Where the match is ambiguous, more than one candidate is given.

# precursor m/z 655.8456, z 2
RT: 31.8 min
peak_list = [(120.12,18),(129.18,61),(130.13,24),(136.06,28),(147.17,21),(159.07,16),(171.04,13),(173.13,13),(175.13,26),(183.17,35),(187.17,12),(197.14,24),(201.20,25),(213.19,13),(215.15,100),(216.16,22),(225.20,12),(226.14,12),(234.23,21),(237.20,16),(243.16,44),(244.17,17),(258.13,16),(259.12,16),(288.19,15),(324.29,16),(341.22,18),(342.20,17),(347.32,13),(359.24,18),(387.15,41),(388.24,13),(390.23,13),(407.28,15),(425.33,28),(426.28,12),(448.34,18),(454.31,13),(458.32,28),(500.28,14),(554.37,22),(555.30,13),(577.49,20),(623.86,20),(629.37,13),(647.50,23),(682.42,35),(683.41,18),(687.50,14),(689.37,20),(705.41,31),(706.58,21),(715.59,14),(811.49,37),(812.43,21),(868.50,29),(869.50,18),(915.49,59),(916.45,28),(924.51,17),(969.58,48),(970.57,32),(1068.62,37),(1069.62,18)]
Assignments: 147.17 y1 +K, 234.23 y2 +S, 347.32 y3 +I, 448.34 y4 +T, 577.49 y5 +E, 705.41 y6 +Q, 868.50 y7 +Y, 969.58 y8 +T, 1068.62 y9 +V, 243.16 b2 +EI, 129.18 y1-H2O, 225.20 b2-H2O, 324.29 b3-H2O, 425.33 b4-H2O, 215.15 a2, 136.06 imm(Y), 869.50 y7 isotope, 970.57 y8 isotope, 1069.62 y9 isotope
Candidate sequences: {"EIVTYQETISK": "99%"}
Modified residues: none
Formula: C58H95N13O21
Protein: Uncharacterized protein (A0A913WWD4)
Protein positions: 2600-2610
Protein's organism: Exaiptasia diaphana
Measured neutral mass: 1309.677 Da
Order taken from the database: E1-I2

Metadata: The sample was prepared from Exaiptasia diaphana. Recorded for this sample: material: host tissue fraction (symbionts removed). The protease here was trypsin. For these measurements the instrument was Orbitrap Fusion Lumos and fragmentation was done by HCD. The fragment scans are low resolution (about ±0.5 m/z).